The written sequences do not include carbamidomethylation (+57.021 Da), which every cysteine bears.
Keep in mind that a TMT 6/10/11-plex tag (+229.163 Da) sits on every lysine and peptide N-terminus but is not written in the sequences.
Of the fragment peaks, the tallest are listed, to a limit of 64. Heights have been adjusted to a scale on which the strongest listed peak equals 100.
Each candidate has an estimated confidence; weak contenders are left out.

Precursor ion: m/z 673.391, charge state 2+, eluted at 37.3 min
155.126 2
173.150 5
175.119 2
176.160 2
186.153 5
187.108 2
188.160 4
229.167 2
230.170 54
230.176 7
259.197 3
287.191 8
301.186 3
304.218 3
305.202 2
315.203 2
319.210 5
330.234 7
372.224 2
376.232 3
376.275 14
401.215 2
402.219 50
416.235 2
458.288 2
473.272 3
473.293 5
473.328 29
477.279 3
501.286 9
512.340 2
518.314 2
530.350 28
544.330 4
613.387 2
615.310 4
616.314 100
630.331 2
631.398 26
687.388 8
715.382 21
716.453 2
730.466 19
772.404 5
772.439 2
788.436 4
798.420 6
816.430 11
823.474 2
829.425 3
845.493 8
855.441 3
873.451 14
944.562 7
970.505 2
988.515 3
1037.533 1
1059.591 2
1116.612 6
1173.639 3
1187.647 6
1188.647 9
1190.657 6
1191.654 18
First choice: GDVDVTGPK (0.99)
Monoisotopic mass: 1344.7655 Da
Explained intensity: 74%
Bonds covered: 8 of 8
Protein match: Neuroblast differentiation-associated protein AHNAK (AHNAK, Q09666)
Location: 2851-2859
Organism: Homo sapiens
Peak labels:
230.170	tag ion
259.197	a1
287.191	b1
376.275	y1
402.219	b2
473.293	a3
473.328	y2
501.286	b3
512.340	y3-18
530.350	y3
613.387	y4-18
616.314	b4
631.398	y4
687.388	a5
715.382	b5
730.466	y5
788.436	a6
798.420	b6-18
816.430	b6
845.493	y6
855.441	b7-18
873.451	b7
944.562	y7
970.505	b8
1059.591	y8

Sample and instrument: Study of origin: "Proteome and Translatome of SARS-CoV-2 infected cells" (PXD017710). Sample organism: Homo sapiens. Experimental condition: run type: fraction series; material: cells; fraction: 3. Proteins were digested with trypsin. For these measurements the instrument was Q Exactive HF and fragmentation was done by HCD.